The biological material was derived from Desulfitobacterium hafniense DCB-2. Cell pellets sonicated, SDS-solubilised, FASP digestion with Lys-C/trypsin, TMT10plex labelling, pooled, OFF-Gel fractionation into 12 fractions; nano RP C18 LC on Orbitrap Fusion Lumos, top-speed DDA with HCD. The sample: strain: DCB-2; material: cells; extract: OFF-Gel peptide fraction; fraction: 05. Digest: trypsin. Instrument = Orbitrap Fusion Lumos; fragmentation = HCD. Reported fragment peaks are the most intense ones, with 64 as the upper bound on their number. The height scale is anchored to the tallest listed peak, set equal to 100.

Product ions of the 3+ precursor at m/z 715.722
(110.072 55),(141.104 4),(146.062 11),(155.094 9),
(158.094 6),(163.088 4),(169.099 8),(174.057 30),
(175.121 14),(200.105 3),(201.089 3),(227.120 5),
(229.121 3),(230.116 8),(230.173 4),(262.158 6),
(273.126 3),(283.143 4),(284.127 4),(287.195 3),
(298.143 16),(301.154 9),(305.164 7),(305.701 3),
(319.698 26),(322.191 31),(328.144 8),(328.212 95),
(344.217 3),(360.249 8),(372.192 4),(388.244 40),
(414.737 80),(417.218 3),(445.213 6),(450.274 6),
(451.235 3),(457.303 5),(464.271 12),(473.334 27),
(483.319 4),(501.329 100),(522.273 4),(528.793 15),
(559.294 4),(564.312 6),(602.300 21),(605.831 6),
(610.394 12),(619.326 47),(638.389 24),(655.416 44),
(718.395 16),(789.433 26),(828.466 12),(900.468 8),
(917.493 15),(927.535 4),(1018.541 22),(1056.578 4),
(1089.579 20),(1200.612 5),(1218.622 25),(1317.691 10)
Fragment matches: 175.121 y1 | 322.191 y2 | 451.235 y3 | 522.273 y4 | 619.326 y5 | 718.395 y6 | 789.433 y7 | 917.493 y8 | 1018.541 y9 | 1089.579 y10 | 1218.622 y11 | 1317.691 y12 | 287.195 b1 | 388.244 b2 | 501.329 b3 | 638.389 b4 | 319.698 b4++ | 828.466 b5 | 414.737 b5++ | 927.535 b6 | 464.271 b6++ | 1056.578 b7 | 528.793 b7++ | 564.312 b8++ | 158.094 y1-NH3 | 305.164 y2-NH3 | 602.300 y5-NH3 | 900.468 y8-NH3 | 1200.612 y11-H2O | 483.319 b3-H2O | 605.831 b9-H2O++ | 360.249 a2 | 473.334 a3 | 610.394 a4 | 141.104 int PA-CO | 169.099 int PA | 200.105 int QA | 201.089 int EA | 229.121 int VE | 230.116 int TQ | 283.143 int ATQ-H2O | 298.143 int PAE | 301.154 int ATQ | 328.144 int HW[+3.9949] | 372.192 int ATQA | 445.213 int PAEF | 110.072 Imm-H | 230.173 tag ion
Plausible peptides:
  [+229.1629]-GTIHW[+3.9949]VEATQAVPAEFR 90%
Modified residues: a TMT 6/10/11-plex tag on the N-terminus and oxidation to kynurenine on W5 | Chemical formula: C94[13C]4H150N25[15N]O28 | Calculated monoisotopic mass: 2144.1217 Da | Matched intensity: 77% | Taxon: Desulfitobacterium hafniense | Order taken from the database: none